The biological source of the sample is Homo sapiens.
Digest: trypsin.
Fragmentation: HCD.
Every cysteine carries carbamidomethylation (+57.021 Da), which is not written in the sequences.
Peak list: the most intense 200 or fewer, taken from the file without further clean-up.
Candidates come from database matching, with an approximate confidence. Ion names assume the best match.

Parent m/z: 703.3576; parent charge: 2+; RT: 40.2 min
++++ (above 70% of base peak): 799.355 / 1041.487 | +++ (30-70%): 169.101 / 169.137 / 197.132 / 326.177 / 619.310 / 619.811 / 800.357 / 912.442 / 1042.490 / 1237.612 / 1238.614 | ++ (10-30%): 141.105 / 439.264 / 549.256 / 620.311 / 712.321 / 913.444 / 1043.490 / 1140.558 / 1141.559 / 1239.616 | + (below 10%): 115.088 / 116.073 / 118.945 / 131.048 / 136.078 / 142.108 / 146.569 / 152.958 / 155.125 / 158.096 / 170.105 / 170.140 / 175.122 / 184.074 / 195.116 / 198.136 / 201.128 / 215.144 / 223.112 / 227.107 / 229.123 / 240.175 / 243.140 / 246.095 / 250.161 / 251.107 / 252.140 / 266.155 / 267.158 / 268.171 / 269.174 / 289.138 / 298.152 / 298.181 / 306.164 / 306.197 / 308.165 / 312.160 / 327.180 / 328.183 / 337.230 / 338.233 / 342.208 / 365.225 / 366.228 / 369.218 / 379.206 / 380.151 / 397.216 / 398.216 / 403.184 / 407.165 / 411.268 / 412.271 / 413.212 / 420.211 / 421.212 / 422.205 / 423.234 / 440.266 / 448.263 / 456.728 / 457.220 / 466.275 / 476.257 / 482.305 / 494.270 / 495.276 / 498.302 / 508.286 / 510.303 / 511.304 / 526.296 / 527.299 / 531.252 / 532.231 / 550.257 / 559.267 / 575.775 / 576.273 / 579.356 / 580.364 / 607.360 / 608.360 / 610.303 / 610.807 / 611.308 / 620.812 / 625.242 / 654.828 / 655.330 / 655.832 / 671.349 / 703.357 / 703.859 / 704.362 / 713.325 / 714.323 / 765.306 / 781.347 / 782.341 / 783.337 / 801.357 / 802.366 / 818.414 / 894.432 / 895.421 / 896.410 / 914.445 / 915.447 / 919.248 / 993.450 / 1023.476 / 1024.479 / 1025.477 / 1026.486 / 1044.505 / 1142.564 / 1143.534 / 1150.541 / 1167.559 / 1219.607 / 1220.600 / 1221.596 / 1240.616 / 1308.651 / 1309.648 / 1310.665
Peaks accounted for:
175.122 y1
306.164 y2
912.442 y7
456.728 y7++
1041.487 y8
1140.558 y9
1237.612 y10
619.310 y10++
1308.651 y11
654.828 y11++
266.155 b3
365.225 b4
494.270 b5
894.432 y7-H2O
895.421 y7-NH3
1023.476 y8-H2O
1219.607 y10-H2O
1220.600 y10-NH3
610.303 y10-H2O++
476.257 b5-H2O
141.105 a2
703.357 prec++
328.183 int(VEV)
136.078 Imm-Y
142.108 a2 M+1
267.158 b3 M+1
366.228 b4 M+1
495.276 b5 M+1
610.807 y10-H2O++ M+1
611.308 y10-H2O++ M+2
619.811 y10++ M+1
620.311 y10++ M+2
620.812 y10++ M+3
655.330 y11++ M+1
655.832 y11++ M+2
703.859 prec++ M+1
704.362 prec++ M+2
913.444 y7 M+1
914.445 y7 M+2
915.447 y7 M+3
1024.479 y8-H2O M+1
1025.477 y8-H2O M+2
1026.486 y8-H2O M+3
1042.490 y8 M+1
1043.490 y8 M+2
1141.559 y9 M+1
1142.564 y9 M+2
1221.596 y10-NH3 M+1
1238.614 y10 M+1
1239.616 y10 M+2
1240.616 y10 M+3
1309.648 y11 M+1
Candidate sequences: {"PAPVEVTYKN[+0.9840]MR": "very strong, 99%"}
Modifications: deamidation on N10
Molecular formula: C62H100N16O19S
Theoretical neutral mass: 1404.7071 Da
Mass error: -4.6 ppm
Share of listed intensity explained: 57%
Cleavages seen: 7 of 11
Protein's organism: Homo sapiens
Neutral mass: 1404.701 Da